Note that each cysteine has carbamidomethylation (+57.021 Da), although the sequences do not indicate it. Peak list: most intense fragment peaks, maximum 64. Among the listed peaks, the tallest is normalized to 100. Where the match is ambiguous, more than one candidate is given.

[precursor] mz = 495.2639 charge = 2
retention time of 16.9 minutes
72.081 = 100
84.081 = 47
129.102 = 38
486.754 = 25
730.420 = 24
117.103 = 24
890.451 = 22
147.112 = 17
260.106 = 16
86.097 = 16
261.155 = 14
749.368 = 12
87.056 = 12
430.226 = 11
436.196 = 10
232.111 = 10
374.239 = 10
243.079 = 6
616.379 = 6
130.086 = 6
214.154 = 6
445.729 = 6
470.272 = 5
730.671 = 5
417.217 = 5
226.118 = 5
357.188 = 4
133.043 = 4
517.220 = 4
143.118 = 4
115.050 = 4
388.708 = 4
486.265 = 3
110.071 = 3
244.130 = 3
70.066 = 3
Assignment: VCNK[GG]INK 99%
Mods: a diglycine remnant of ubiquitin on K4
Calculated mass: 988.5124 Da
Precursor error: +0.9 ppm
Bonds covered: 6 of 6
Observed mass: 988.513 Da
Order not shown by the fragments: none
Matched peaks: 72.081 is imm. V, 84.081 is imm. K-NH3, 86.097 is imm. L/I, 87.056 is imm. N, 129.102 is y1-H2O, 130.086 is y1-NH3, 133.043 is imm. C(cam), 147.112 is y1, 232.111 is a2, 244.130 is y2-NH3, 260.106 is b2, 261.155 is y2, 357.188 is NK[GG] internal, 374.239 is y3, 445.729 is y6²⁺, 470.272 is NK[GG]I internal, 486.754 is prec-NH3²⁺, 517.220 is CNK[GG] internal, 616.379 is y4, 730.420 is y5, 890.451 is y6

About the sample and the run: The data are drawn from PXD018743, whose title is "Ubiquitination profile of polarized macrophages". Sampled organism(s): Mus musculus. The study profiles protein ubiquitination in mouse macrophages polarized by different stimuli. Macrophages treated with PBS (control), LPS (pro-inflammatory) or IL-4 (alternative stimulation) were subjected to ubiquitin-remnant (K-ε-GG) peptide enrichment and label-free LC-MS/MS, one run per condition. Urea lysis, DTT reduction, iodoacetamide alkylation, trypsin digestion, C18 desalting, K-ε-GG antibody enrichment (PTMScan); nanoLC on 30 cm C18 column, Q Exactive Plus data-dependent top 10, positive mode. Recorded for this sample: material: macrophages; treatment: lipopolysaccharide; extract: K-ε-GG ubiquitin remnant peptide enrichment. Digestion was done with trypsin. Fragmented using HCD.